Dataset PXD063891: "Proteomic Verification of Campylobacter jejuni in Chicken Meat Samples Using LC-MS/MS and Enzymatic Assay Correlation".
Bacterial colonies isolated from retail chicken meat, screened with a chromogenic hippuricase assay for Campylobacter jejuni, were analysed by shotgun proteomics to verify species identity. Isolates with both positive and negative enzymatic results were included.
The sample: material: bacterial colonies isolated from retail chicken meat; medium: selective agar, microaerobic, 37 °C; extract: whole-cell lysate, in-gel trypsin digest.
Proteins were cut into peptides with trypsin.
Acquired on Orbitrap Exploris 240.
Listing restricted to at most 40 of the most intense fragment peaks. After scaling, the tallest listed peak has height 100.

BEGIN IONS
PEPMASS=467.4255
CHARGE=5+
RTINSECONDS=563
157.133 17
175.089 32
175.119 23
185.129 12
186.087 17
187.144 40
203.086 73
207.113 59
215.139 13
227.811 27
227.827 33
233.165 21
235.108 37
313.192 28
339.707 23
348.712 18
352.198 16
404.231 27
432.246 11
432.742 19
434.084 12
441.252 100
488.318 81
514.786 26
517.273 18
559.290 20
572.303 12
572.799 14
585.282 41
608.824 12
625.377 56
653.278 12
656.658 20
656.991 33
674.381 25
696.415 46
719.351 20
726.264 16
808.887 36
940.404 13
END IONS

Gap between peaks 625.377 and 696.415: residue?
Between the peaks lies a gap of 71.038, matching alanine (A), for which the residue mass is 71.037.

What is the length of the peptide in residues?
The peptide has 20 residues.

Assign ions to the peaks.
- y1+ +R, 175.119
- y4+ +TLV, 488.318
- y5+ +H, 625.377
- y5++, 313.192
- y6+ +A, 696.415
- y6++, 348.712
- y8++ +GQ, 441.252
- y9++ +F, 514.786
- y10++ +D, 572.303
- y14++, 808.887
- y15+++ +H, 585.282
- y17+++ +TL, 656.658
- b2+ +MA, 203.086
- b11++, 653.278
- y6-H2O++, 339.707
- y7-NH3++, 404.231
- y8-H2O++, 432.246
- y8-NH3++, 432.742
- a2+, 175.089
- GQ internal, 186.087
- TL-CO internal, 187.144
- AY-CO internal, 207.113
- TL internal, 215.139
- AY internal, 235.108
- TLH internal, 352.198
- y10++ 13C, 572.799
- y17+++ 13C, 656.991

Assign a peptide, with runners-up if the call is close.
MAYTLHKDDDDFGQAHTLVR (prob. 99%)

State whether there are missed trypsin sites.
1 (after K7).